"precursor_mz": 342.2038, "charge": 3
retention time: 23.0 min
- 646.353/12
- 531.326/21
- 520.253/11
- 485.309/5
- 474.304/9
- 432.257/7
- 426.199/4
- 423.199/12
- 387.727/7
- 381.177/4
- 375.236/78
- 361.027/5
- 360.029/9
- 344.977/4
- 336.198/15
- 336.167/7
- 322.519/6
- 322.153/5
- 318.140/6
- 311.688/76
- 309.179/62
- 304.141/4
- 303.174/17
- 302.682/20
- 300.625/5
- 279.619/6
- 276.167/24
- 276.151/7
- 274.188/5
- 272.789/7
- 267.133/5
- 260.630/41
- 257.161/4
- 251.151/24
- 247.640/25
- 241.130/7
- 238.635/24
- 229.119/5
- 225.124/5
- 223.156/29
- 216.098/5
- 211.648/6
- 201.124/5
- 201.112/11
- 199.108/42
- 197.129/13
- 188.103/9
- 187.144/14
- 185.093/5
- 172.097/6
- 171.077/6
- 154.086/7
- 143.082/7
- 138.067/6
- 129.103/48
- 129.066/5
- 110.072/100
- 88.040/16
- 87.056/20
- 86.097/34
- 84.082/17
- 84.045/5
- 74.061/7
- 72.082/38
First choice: HIKDGVTRV
ID confidence: very strong
Mods: none
Monoisotopic mass: 1023.5825 Da
Error: +6.9 ppm
Share of listed intensity explained: 45%
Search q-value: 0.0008
Source protein: Kinesin-like protein KIF1C (KIF1C, O43896)
Location: 517-525
Measured neutral mass: 1023.590 Da
Fragment assignments: 72.082 is imm V, 74.061 is imm T, 84.082 is imm K-NH3, 86.097 is imm L/I, 88.040 is imm D, 110.072 is imm H, 201.124 is internal-VT, 223.156 is a2, 238.635 is b4-H2O²⁺, 247.640 is b4²⁺, 251.151 is b2, 257.161 is y2-NH3, 274.188 is y2, 276.151 is b5²⁺, 336.198 is prec-H2O³⁺, 375.236 is y3, 387.727 is y7²⁺, 474.304 is y4, 531.326 is y5, 646.353 is y6

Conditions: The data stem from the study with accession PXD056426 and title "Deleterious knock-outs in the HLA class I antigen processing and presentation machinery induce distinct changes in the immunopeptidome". The sample under study is from Homo sapiens. Sample details: strain: HAP1; material: cultured cells; extract: HLA class I immunopeptides (W6/32 immunoprecipitation). These peptides were analyzed without prior protease digestion. The spectra come from Q Exactive HF, and fragmentation was by HCD.